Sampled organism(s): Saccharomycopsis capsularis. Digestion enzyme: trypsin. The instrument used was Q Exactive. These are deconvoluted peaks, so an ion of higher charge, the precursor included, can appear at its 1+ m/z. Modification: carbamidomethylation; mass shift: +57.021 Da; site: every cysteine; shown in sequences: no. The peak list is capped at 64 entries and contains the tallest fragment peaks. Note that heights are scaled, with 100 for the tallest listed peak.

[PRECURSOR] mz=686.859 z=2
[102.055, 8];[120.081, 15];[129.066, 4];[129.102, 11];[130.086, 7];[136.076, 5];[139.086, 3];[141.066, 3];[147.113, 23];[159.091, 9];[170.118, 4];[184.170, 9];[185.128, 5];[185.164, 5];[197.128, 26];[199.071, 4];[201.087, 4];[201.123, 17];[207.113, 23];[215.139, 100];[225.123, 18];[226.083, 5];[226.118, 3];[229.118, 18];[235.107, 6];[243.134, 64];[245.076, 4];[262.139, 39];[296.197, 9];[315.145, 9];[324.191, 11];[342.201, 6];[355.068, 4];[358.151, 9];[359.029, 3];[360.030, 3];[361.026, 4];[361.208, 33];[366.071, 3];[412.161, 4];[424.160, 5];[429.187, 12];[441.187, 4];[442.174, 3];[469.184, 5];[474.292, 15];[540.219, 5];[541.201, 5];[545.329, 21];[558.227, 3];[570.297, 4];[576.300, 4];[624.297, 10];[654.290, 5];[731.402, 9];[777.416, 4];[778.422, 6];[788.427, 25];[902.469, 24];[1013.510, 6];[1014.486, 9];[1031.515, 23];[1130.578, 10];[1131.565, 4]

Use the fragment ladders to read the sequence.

Since the precursor at m/z 686.859 has charge 2+, its neutral mass is 1371.703 Da.

y series (read from the C-terminus; start 19.018, water plus a proton):
y1 147.113: +128.095 = K
y2 262.139: +115.026 = maybe D
y3 361.208: +99.069 = V
y4 474.292: +113.084 = L/I
y5 545.329: +71.037 = A
y6 731.402: +186.073 = W
y7 788.427: +57.025 = G
y8 902.469: +114.042 = N
y9 1031.515: +129.046 = E
y10 1130.578: +99.063 = V
Intact peptide (MH+) less the final y ion: 242.13 = maybe E + L/I, or K + N; order not shown

b series | from N-terminus | start H+ (1.007):
b2 243.134: +242.127 = maybe E + L/I, or K + N; order not shown
b3 342.201: +99.067 = V

So far the sequence reads <242.127>VENGWALV<115.026>K, with masses in place of the unread parts. L stands for leucine or isoleucine, which have the same mass.

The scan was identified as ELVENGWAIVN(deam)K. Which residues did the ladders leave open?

242.127 Da is EL, whose residues add up to 242.127.
115.026 Da is N(deam), whose residues add up to 115.027.
Whole peptide: calculated 1371.703 Da, measured 1371.703.

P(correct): 99%
Interpreted peaks: 102.055 -> a1 | 129.102 -> y1-H2O | 130.086 -> y1-NH3 | 147.113 -> y1 | 159.091 -> W immonium | 185.128 -> internal AI | 201.123 -> internal VE-CO | 215.139 -> a2 | 225.123 -> b2-H2O | 229.118 -> internal VE | 243.134 -> b2 | 262.139 -> y2 | 315.145 -> internal GWA | 324.191 -> b3-H2O | 342.201 -> b3 | 358.151 -> internal NGW | 361.208 -> y3 | 429.187 -> internal NGWA | 474.292 -> y4 | 545.329 -> y5 | 624.297 -> b6-H2O | 731.402 -> y6 | 788.427 -> y7 | 902.469 -> y8 | 1013.510 -> y9-H2O | 1014.486 -> y9-NH3 | 1031.515 -> y9 | 1130.578 -> y10